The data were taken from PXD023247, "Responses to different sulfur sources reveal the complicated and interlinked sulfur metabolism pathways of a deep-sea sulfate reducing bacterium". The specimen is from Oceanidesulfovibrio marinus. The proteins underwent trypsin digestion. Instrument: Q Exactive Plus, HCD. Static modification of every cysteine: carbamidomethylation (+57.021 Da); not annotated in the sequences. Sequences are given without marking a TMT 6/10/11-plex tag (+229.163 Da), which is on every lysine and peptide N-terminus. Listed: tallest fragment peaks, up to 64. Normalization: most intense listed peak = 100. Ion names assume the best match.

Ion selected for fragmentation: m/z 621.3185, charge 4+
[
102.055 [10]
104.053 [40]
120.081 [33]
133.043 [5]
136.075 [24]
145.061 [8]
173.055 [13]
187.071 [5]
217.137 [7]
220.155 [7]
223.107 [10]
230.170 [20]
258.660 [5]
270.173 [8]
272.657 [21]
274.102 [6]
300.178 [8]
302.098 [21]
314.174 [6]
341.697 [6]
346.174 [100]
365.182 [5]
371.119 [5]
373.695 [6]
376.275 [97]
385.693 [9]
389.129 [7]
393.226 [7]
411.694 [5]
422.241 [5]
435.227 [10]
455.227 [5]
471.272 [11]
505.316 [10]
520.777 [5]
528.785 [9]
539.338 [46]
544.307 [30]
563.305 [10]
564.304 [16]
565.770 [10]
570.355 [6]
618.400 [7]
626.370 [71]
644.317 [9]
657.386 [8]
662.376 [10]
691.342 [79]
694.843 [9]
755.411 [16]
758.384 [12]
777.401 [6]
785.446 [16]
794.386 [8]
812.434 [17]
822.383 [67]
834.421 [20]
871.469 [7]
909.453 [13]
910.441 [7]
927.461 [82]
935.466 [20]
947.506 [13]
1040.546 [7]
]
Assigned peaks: 104.05 = M immonium | 120.08 = F immonium | 133.04 = C(cam) immonium | 230.17 = tag ion | 376.28 = y1 | 393.23 = y6++ | 471.27 = y8++ | 528.79 = y9++ | 563.31 = b3 | 564.30 = y10++ | 570.36 = y3 | 644.32 = y11++ | 657.39 = y4 | 662.38 = b4 | 694.84 = y12++ | 777.40 = b5 | 785.45 = y6 | 834.42 = b6 | 947.51 = b7
Candidates, best first:
1) MTTVN[Deamidated]GLFTCADGVGASGHK [confident]
Mods: deamidation on N5
Formula: C100[13C]8H174N26[15N]2O34S2
Precursor error: +2.1 ppm
Bonds covered: 14 of 19
Protein: Adenylyl-sulfate reductase subunit alpha (DQK91_00230, A0A6P1ZPA3)
Protein positions: 451-470
Neutral mass: 2481.245 Da